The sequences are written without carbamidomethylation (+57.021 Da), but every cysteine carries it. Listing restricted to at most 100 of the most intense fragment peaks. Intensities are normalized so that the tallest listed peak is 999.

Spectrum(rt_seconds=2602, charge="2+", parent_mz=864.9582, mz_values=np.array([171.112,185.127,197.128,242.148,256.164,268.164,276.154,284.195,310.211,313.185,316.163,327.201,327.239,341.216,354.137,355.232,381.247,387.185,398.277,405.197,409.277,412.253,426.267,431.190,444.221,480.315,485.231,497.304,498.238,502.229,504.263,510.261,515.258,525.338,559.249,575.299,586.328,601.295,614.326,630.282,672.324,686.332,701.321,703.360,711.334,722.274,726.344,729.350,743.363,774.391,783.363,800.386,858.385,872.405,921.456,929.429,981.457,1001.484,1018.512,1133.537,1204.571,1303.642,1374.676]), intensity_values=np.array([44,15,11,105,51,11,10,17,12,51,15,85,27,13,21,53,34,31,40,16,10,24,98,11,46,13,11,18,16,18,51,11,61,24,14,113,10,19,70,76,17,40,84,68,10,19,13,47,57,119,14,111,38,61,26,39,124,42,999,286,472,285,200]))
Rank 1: VAALAVADPFAQAVEEK
Estimated confidence: confident
Chemical formula: C78H125N19O25 | Theoretical neutral mass: 1727.9094 Da | Intensity explained: 77% | Bonds covered: 14 of 16 | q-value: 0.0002 | Neutral mass: 1727.902 Da
Fragment annotation: 171.11: b2+, 185.13: internal-AL, 242.15: b3+, 256.16: internal-AAL, 276.15: y2+, 284.20: internal-LAV, 316.16: internal-PFA, 327.20: internal-AALA, 327.24: a4+, 355.23: b4+, 387.19: y3-H2O+, 405.20: y3+, 426.27: b5+, 431.19: internal-ADPF, 444.22: internal-PFAQ, 504.26: y4+, 515.26: internal-PFAQA, 525.34: b6+, 575.30: y5+, 614.33: internal-PFAQAV, 686.33: y6-NH3+, 703.36: y6+, 774.39: y7+, 921.46: y8+, 1001.48: y9-NH3+, 1018.51: y9+, 1133.54: y10+, 1204.57: y11+, 1303.64: y12+, 1374.68: y13+

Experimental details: Origin (species): Polytomella sp. SAG 198.80. The sample: strain: SAG 198.80; material: cells; medium: HAP medium with acetate (1 gC/L); time: exponential growth phase. Cleaved with trypsin. Run on Q Exactive HF.